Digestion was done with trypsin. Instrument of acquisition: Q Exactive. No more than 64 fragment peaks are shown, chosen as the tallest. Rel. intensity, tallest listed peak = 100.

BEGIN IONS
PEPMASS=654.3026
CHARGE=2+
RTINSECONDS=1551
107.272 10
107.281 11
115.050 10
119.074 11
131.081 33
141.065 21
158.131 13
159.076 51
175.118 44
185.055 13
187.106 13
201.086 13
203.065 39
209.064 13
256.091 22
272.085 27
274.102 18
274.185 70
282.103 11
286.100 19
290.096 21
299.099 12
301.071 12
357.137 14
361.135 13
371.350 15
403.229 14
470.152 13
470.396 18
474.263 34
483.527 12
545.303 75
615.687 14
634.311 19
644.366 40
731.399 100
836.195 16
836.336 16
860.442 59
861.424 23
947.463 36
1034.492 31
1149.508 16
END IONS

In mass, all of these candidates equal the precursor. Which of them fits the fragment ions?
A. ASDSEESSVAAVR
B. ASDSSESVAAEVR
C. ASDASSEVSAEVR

Candidate B: ASDSSESVAAEVR. b and y ions matched in the spectrum: 7 for A, 13 for B and 7 for C.

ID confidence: confident, 99%
Fragment annotation:
175.12 y1
274.19 y2
403.23 y3
474.26 y4
545.30 y5
644.37 y6
731.40 y7
860.44 y8
947.46 y9
1034.49 y10
159.08 b2
274.10 b3
361.14 b4
141.07 b2-18
256.09 b3-18
131.08 a2
185.06 int(SD-18)
187.11 int(SV)
201.09 int(AE)
203.07 int(SD)
272.09 int(SDS-18)
290.10 int(SDS)